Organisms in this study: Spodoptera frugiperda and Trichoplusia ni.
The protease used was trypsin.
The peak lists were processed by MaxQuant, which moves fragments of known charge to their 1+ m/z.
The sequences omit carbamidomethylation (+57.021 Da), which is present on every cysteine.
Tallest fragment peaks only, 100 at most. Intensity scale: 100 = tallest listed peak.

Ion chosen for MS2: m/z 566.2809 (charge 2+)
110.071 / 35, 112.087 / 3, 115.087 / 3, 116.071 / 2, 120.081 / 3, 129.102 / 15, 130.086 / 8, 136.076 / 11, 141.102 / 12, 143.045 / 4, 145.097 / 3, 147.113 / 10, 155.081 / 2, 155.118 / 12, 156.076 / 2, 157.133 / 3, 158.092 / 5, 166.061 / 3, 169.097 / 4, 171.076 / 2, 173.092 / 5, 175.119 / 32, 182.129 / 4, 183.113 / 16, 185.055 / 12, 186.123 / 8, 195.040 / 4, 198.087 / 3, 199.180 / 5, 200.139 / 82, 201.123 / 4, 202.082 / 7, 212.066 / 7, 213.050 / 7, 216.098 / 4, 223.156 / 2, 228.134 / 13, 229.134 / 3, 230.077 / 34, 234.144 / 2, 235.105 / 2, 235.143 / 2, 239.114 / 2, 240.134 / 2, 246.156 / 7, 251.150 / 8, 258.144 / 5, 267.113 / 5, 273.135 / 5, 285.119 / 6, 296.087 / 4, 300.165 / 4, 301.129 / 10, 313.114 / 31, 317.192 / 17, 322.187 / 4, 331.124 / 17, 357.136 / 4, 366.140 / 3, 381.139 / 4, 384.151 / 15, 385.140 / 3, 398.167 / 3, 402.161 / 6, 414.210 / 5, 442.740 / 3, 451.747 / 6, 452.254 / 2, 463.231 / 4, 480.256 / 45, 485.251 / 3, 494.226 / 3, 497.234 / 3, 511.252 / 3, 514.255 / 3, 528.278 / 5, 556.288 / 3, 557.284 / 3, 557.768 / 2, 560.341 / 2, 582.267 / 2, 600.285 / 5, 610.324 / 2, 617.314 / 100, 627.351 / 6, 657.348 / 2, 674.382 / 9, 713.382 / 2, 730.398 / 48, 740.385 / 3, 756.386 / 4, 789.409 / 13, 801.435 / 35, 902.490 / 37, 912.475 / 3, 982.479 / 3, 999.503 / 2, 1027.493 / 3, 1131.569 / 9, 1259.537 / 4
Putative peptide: DNTALHYAAR
Chance of being right: 99%
PTMs: none
Chemical formula: C48H74N16O16
Theoretical neutral mass: 1130.5469 Da
Mass error: +0.3 ppm
Backbone bonds with an ion: 8 of 9
Peaks accounted for: [(175.119, "y1"), (246.156, "y2"), (317.192, "y3"), (480.256, "y4"), (617.314, "y5"), (730.398, "y6"), (801.435, "y7"), (902.490, "y8"), (451.747, "y8^2+"), (230.077, "b2"), (331.124, "b3"), (402.161, "b4"), (158.092, "y1-17"), (300.165, "y3-17"), (463.231, "y4-17"), (600.285, "y5-17"), (442.740, "y8-18^2+"), (999.503, "y9-17"), (212.066, "b2-18"), (213.050, "b2-17"), (313.114, "b3-18"), (384.151, "b4-18"), (497.234, "b5-18"), (202.082, "a2"), (557.768, "prec-17^2+"), (145.097, "internal TA-28"), (155.081, "internal TA-18"), (173.092, "internal TA"), (198.087, "internal NT-18"), (216.098, "internal NT"), (223.156, "internal LH-28"), (235.105, "internal YA"), (251.150, "internal LH"), (273.135, "internal HY-28"), (301.129, "internal HY"), (322.187, "internal ALH"), (414.210, "internal LHY"), (485.251, "internal ALHY"), (110.071, "imm(H)"), (112.087, "imm(R-17)"), (136.076, "imm(Y)")]